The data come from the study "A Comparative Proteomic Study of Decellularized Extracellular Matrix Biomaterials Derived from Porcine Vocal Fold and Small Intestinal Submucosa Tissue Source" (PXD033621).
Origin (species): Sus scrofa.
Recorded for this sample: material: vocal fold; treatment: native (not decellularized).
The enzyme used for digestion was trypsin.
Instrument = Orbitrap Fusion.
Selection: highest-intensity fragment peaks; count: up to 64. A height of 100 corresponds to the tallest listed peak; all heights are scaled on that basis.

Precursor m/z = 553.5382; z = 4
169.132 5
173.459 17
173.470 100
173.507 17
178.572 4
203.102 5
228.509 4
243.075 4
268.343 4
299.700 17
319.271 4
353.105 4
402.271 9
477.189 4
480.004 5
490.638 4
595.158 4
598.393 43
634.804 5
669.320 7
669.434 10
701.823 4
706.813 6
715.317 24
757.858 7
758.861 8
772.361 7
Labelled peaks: y6 598.393, b13²⁺ 715.317, y6²⁺ 299.700, y7 669.434, y4 402.271, b12²⁺ 634.804
Top candidate: EFHGAGKPIGLC(+58.01)C(+58.01)IAPVLAAK
P(correct): 0.90
Modified residues: carboxymethylation on C12 and carboxymethylation on C13
Monoisotopic mass: 2210.1228 Da
Precursor error: +0.4 ppm
Bonds covered: 5 of 20
Observed mass: 2210.124 Da